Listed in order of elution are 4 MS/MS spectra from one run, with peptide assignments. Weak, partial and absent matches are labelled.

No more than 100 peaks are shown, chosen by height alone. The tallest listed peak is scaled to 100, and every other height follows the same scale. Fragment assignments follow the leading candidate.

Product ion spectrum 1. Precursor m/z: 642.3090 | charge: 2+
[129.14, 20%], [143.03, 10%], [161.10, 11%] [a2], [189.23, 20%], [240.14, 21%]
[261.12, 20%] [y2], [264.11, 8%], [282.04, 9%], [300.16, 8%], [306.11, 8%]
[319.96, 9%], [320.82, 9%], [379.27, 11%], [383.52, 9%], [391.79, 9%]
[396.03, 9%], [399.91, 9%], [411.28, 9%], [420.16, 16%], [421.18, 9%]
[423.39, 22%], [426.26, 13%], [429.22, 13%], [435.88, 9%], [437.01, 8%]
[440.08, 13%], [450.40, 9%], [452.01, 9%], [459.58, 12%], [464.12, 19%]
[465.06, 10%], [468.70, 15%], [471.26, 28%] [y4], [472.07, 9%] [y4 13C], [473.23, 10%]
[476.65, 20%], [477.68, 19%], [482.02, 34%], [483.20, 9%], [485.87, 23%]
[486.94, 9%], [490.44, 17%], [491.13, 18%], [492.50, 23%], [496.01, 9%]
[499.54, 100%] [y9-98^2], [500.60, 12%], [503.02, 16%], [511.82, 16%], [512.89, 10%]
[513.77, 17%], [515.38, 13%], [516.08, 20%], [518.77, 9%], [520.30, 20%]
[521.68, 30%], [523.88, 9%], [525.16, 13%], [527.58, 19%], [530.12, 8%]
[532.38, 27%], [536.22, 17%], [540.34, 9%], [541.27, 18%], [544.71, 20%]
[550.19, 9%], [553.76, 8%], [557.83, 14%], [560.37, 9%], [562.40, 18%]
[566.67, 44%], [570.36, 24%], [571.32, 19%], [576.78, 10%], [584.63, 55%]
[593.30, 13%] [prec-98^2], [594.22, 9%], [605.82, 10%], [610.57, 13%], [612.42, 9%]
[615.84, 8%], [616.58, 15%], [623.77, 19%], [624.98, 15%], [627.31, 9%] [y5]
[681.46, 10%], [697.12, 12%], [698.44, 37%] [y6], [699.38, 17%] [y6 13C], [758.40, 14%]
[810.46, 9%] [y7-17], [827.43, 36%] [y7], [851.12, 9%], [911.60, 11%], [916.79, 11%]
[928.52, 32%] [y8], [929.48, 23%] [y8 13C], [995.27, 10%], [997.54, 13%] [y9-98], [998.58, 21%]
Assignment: STS[Phospho]TEARPLNK (medium); else STST[Phospho]EARPLNK (very low); else S[Phospho]TSTEARPLNK (very low)

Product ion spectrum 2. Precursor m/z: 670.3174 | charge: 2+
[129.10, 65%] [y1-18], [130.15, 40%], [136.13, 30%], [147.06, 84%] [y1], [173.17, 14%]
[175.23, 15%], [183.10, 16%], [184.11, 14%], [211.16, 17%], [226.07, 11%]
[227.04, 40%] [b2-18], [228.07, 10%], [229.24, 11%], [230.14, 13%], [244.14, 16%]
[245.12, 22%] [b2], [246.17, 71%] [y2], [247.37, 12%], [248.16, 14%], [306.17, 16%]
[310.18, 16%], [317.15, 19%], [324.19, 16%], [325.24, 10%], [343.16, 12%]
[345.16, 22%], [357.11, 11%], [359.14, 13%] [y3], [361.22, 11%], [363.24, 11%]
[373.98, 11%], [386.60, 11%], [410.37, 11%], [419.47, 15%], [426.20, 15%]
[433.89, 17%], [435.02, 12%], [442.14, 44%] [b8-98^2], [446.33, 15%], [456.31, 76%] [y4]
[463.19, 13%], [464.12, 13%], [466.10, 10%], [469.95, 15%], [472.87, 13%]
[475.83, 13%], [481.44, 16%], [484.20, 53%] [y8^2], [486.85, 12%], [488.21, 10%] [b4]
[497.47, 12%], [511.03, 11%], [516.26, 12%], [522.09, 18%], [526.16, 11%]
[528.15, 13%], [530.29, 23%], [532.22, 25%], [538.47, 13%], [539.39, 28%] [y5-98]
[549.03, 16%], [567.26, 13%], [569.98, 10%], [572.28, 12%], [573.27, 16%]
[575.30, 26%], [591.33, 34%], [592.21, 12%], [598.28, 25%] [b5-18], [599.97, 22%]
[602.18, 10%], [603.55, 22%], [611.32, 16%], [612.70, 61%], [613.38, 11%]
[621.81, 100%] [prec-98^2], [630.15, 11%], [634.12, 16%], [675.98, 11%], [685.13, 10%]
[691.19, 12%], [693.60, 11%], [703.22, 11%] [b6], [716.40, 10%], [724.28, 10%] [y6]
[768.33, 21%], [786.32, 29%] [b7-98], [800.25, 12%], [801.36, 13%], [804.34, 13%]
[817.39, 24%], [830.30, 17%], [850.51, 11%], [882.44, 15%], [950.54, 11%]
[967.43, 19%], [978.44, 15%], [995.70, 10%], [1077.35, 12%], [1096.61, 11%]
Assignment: [Acetyl]-SDENKST[Phospho]PIVK (medium); else [Acetyl]-SDENKS[Phospho]TPIVK (very low)

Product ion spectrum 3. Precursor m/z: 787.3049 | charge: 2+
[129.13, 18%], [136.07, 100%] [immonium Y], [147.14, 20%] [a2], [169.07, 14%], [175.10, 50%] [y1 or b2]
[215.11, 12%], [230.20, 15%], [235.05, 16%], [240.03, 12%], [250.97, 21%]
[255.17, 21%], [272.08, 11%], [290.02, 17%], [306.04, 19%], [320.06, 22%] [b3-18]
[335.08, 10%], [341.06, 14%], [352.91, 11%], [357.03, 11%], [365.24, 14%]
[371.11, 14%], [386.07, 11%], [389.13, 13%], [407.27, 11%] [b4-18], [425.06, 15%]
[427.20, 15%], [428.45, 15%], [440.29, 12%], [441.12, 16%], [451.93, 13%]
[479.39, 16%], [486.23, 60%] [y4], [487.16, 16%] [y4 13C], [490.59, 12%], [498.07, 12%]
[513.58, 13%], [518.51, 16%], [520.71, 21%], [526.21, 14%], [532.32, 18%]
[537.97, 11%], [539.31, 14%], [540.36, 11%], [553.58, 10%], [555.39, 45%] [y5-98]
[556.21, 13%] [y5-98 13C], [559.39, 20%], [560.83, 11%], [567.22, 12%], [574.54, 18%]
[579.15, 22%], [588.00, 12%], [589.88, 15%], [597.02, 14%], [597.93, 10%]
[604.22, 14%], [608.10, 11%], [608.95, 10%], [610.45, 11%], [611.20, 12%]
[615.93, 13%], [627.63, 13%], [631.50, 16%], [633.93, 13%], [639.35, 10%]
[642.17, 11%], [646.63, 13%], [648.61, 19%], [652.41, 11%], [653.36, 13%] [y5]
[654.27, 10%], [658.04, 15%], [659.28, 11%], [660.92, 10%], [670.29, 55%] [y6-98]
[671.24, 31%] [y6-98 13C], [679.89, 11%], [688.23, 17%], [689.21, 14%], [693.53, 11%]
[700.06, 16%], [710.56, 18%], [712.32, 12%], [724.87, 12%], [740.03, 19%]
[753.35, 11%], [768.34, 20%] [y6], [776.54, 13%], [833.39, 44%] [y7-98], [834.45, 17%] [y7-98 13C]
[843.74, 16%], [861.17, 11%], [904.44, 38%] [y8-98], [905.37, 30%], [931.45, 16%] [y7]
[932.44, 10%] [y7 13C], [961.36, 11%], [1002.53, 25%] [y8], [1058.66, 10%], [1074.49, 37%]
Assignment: SSYSM[Oxidation]AYDS[Phospho]PVDR (high)
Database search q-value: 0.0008

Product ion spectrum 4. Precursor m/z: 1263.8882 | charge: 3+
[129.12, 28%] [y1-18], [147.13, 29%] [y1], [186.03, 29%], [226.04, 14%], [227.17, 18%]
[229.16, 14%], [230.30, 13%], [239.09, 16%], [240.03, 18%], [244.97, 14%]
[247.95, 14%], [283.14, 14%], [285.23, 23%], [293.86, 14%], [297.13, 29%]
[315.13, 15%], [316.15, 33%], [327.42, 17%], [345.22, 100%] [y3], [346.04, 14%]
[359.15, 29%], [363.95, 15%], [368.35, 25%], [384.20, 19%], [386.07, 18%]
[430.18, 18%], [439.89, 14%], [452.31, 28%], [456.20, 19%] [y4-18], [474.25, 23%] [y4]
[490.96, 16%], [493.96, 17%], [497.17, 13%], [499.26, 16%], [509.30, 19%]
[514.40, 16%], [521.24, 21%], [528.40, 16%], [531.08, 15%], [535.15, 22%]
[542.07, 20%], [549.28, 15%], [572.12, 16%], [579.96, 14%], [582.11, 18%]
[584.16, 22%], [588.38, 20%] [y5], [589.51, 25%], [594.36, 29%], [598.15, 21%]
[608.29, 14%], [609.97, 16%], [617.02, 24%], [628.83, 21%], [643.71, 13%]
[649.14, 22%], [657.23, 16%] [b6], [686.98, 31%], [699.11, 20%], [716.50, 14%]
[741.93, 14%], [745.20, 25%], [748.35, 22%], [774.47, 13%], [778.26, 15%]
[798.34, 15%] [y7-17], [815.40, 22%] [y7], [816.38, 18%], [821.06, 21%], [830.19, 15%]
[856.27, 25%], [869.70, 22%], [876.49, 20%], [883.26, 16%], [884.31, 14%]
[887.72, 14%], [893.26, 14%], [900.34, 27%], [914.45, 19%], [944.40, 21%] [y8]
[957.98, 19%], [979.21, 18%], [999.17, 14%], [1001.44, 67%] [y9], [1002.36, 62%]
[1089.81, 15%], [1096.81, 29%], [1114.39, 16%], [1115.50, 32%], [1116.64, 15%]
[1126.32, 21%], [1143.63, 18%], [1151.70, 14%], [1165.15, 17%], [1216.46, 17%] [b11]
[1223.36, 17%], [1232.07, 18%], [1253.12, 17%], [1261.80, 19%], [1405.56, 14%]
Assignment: NVKGEEDADEEETAEGQTNSIS[Phospho]DFLGEQVNEPTK (very low); else NVKGEEDADEEETAEGQTNS[Phospho]ISDFLGEQVNEPTK (very low); else NVKGEEDADEEET[Phospho]AEGQTNSISDFLGEQVNEPTK (very low); else NVKGEEDADEEETAEGQT[Phospho]NSISDFLGEQVNEPTK (very low)

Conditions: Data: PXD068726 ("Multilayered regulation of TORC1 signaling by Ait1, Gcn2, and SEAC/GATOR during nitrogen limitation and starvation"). Derived from Saccharomyces cerevisiae. Cleavage enzyme: trypsin. Note that the instrument was Orbitrap Fusion Lumos. Fragments were measured at unit resolution, so match them within 0.5 m/z.